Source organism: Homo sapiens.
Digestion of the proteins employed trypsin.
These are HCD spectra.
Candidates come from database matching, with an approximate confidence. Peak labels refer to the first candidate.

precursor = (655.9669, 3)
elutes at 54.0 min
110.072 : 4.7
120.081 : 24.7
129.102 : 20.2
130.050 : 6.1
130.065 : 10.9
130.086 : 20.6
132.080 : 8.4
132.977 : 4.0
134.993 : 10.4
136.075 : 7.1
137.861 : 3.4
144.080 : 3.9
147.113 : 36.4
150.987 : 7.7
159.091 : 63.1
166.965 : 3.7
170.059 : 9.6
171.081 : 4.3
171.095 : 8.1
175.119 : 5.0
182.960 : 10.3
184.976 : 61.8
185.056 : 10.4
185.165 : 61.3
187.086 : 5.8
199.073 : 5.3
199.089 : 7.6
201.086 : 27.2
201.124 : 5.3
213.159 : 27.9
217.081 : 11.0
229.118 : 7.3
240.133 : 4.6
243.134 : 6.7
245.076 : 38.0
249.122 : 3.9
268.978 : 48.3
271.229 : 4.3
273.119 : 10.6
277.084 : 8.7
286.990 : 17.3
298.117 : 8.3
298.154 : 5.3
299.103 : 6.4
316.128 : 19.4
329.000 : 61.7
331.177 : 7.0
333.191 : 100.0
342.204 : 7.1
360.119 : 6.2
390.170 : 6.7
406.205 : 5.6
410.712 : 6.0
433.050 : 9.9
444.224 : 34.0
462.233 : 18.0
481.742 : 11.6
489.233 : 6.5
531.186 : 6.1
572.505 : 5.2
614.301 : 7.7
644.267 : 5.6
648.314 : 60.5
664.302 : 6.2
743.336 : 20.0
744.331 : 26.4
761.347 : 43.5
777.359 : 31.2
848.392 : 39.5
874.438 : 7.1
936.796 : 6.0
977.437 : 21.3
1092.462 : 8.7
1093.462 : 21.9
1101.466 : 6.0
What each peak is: 147.113 y1 +K; 333.191 y2 +W; 462.233 y3 +E; 648.314 y4 +W; 777.359 y5 +E; 848.392 y6 +A; 977.437 y7 +E; 1092.462 y8 +D; 213.159 b2 +VL; 342.204 b3 +E; 489.233 b4 +M[Oxidation]; 761.347 b7 +TGN; 874.438 b8 +I; 129.102 y1-H2O; 130.086 y1-NH3; 444.224 y3-H2O; 743.336 b7-H2O; 1101.466 b10-NH3; 185.165 a2; 201.086 int EA; 201.124 int ID-CO; 217.081 int DE-CO; 229.118 int ID; 243.134 int LE; 245.076 int DE; 273.119 int TGN; 277.084 int EM[Oxidation]; 298.117 int EW-H2O; 316.128 int EW; 390.170 int LEM[Oxidation]; 159.091 imm W
Assignment: VLEM[Oxidation]TGNIDEAEWEWK
Est. probability: 0.99
Alternatives: none close
Modifications: oxidation on M4; Chemical formula: C87H128N20O30S; Error: -1.9 ppm; Matched intensity: 61%; Cleavages seen: 12 of 15; From protein: Cholinesterase (BCHE, P06276)